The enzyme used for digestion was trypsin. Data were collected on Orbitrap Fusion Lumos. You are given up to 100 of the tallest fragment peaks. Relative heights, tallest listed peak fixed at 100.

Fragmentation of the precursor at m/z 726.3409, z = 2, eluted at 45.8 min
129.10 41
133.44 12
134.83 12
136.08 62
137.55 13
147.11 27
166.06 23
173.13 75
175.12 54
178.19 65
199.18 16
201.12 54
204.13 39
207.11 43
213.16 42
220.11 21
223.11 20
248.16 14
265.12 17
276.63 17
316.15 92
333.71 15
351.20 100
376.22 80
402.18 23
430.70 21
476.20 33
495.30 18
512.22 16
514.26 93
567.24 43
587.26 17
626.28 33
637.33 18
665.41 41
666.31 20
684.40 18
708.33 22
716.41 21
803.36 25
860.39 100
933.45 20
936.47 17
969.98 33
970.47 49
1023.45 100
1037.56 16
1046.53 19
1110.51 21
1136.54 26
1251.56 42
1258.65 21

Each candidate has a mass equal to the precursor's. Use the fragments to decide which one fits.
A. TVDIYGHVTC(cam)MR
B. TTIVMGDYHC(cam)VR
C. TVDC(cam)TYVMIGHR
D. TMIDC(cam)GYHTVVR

A fits best.

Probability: 99%
Peak identities: 136.08 = Y immonium; 173.13 = a2; 175.12 = y1; 201.12 = b2; 316.15 = b3; 402.18 = y6++; 430.70 = y7++; 512.22 = y8++; 567.24 = y4; 626.28 = y10++; 666.31 = y5; 803.36 = y6; 860.39 = y7; 1023.45 = y8; 1136.54 = y9; 1251.56 = y10